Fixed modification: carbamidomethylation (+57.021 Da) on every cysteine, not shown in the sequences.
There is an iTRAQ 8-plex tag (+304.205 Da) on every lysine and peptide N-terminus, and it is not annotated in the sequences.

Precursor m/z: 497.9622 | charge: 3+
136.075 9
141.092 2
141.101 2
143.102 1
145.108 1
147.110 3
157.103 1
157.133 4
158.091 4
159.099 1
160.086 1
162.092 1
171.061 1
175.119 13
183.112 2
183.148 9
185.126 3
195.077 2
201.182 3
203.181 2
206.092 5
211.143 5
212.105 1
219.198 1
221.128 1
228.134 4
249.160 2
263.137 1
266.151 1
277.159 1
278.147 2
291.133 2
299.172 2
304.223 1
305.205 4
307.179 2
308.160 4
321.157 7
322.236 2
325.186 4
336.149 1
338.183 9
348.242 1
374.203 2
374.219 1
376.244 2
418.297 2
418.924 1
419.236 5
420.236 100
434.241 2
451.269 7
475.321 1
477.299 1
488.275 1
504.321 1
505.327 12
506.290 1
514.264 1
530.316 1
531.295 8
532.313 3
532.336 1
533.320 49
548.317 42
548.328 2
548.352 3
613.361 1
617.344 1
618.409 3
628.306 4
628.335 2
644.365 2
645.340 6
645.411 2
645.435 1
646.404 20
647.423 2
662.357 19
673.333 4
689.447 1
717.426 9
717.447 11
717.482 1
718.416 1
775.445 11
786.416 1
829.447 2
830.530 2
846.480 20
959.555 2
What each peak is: 175.119 [y1 +R]; 338.183 [y2 +Y]; 451.269 [y3 +L]; 548.317 [y4 +P]; 662.357 [y5 +N]; 775.445 [y6 +L]; 846.480 [y7 +A]; 959.555 [y8 +I]; 420.236 [b1 +D]; 533.320 [b2 +I]; 646.404 [b3 +I]; 717.447 [b4 +A]; 830.530 [b5 +L]; 158.091 [y1-17]; 321.157 [y2-17]; 434.241 [y3-17]; 531.295 [y4-17]; 266.151 [y4-17^2+]; 645.340 [y5-17]; 829.447 [y7-17]; 505.327 [a2]; 618.409 [a3]; 689.447 [a4]; 157.133 [internal IA-28]; 183.148 [internal PL-28]; 185.126 [internal IA]; 211.143 [internal PL]; 228.134 [internal LN]; 299.172 [internal ALN]; 325.186 [internal LNP]; 374.203 [internal PLY]; 136.075 [imm Y]
Proposed sequence: DIIALNPLYR
ID confidence: 0.99
Chemical formula: C62[13C]7H114N17[15N]O18
Precursor mass error: -7.8 ppm
Bonds covered: 9 of 9
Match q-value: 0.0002
Precursor neutral mass: 1490.865 Da
Residues whose order the peaks leave open: none

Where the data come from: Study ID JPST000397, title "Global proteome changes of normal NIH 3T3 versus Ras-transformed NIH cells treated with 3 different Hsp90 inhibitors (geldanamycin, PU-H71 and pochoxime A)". Taxonomy: Mus musculus. The peptides come from proteins digested with trypsin. Analysis was carried out on TripleTOF 5600.